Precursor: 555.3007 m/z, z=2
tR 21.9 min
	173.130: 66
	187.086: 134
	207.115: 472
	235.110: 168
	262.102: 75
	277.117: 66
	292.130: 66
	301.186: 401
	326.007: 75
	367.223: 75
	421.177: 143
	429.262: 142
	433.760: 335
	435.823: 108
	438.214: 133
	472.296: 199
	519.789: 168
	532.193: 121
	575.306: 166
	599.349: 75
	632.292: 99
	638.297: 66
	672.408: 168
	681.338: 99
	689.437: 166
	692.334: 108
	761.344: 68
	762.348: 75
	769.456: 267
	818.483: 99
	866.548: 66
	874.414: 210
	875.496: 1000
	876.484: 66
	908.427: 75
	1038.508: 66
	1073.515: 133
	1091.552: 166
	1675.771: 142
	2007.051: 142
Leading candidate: AYGEFLKPGK (99%)
Modified residues: none
Elemental formula: C53H80N12O14
Monoisotopic mass: 1108.5917 Da
Explained intensity: 50%
Cleavages seen: 6 of 9
Precursor neutral mass: 1108.587 Da
Order not shown by the fragments: F5-L6, P8-K10
Annotation:
	173.130: 66 [n/a]
	187.086: 134 [n/a]
	207.115: 472 [a2]
	235.110: 168 [b2]
	262.102: 75 [n/a]
	277.117: 66 [EF internal]
	292.130: 66 [b3]
	301.186: 401 [y3]
	326.007: 75 [n/a]
	367.223: 75 [n/a]
	421.177: 143 [b4]
	429.262: 142 [y8-18^2+]
	433.760: 335 [n/a]
	435.823: 108 [n/a]
	438.214: 133 [n/a]
	472.296: 199 [n/a]
	519.789: 168 [y9^2+]
	532.193: 121 [n/a]
	575.306: 166 [n/a]
	599.349: 75 [n/a]
	632.292: 99 [n/a]
	638.297: 66 [n/a]
	672.408: 168 [y6-17]
	681.338: 99 [b6]
	689.437: 166 [y6]
	692.334: 108 [n/a]
	761.344: 68 [n/a]
	762.348: 75 [n/a]
	769.456: 267 [n/a]
	818.483: 99 [y7]
	866.548: 66 [n/a]
	874.414: 210 [n/a]
	875.496: 1000 [y8]
	876.484: 66 [y8 M+1]
	908.427: 75 [n/a]
	1038.508: 66 [n/a]
	1073.515: 133 [n/a]
	1091.552: 166 [n/a]
	1675.771: 142 [n/a]
	2007.051: 142 [n/a]

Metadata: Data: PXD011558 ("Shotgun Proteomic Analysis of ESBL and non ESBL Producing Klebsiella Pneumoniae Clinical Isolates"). Species of origin: Klebsiella pneumoniae subsp. pneumoniae KP5-1. The digest was prepared with trypsin. Mass spectrometer used: TripleTOF 5600.